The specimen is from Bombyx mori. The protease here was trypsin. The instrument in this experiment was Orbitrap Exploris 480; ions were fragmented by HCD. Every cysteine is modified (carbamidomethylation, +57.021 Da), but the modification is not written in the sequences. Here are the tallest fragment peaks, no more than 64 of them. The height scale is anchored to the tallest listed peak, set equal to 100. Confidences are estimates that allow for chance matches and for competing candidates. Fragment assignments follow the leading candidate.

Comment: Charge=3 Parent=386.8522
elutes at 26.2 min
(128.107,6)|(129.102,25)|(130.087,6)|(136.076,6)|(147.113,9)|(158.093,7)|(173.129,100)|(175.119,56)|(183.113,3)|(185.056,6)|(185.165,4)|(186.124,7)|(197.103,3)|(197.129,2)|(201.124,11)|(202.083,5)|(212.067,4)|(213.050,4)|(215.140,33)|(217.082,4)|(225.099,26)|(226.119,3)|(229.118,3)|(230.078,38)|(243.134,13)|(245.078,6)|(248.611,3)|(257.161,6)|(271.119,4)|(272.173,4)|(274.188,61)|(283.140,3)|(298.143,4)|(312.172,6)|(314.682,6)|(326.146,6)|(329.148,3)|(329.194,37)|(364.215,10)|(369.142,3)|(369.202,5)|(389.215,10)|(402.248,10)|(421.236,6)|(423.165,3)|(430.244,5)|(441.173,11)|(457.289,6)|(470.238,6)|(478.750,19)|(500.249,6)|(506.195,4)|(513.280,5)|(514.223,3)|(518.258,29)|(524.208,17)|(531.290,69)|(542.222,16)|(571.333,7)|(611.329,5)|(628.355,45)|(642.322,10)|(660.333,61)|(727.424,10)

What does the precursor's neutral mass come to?
1157.535 Da, obtained as 3 × (m/z − 1.00728).

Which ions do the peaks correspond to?
158.093,y1-NH3
175.119,y1
197.103,a2
225.099,b2
257.161,y2-NH3
274.188,y2
326.146,b3
389.215,y3
423.165,b4-H2O
441.173,b4
500.249,y4-H2O
514.223,a5
518.258,y4
524.208,b5-H2O
542.222,b5

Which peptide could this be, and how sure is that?
SHTDTVEDVR (0.99)
Further peaks fit a co-eluting peptide: SLDNVGNKPGR/3 at m/z 386.21, with b2 201.124, y3 329.194, y4 457.289, y5 571.333, y6 628.355, y7 727.424